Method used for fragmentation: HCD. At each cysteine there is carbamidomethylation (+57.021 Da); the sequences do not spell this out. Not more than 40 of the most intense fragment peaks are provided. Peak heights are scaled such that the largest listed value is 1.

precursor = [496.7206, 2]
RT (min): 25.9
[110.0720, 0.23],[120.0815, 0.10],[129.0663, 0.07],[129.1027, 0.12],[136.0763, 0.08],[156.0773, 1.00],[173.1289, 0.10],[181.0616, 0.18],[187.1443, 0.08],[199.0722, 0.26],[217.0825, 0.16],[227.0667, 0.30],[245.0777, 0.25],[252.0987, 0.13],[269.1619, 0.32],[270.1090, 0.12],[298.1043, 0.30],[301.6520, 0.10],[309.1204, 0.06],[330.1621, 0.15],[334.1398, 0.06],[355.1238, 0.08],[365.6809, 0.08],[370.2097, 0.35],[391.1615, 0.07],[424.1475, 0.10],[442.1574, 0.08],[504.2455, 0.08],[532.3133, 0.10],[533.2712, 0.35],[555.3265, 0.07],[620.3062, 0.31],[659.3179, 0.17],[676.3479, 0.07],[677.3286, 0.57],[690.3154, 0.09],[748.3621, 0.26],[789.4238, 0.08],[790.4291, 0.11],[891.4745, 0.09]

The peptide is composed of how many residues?
A total of 9 residues.

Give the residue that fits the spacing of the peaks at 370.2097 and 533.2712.
A difference of 163.0615 is observed; it matches tyrosine (Y), residue mass 163.0633.

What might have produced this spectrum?
EDAGSYTLH
Estimated confidence: 0.99

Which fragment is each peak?
imm H (110.0720), int. AG (129.0663), imm Y (136.0763), y1 (156.0773), a2 (217.0825), b2-18 (227.0667), b2 (245.0777), y2 (269.1619), b3-18 (298.1043), y5-18^2 (301.6520), y6-18^2 (330.1621), b4-18 (355.1238), y7-18^2 (365.6809), y3 (370.2097), b5-18 (442.1574), y4 (533.2712), y5 (620.3062), y6-18 (659.3179), y6 (677.3286), y7 (748.3621)

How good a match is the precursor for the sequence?
The error is +2.0 ppm, given a calculated m/z of 496.7196.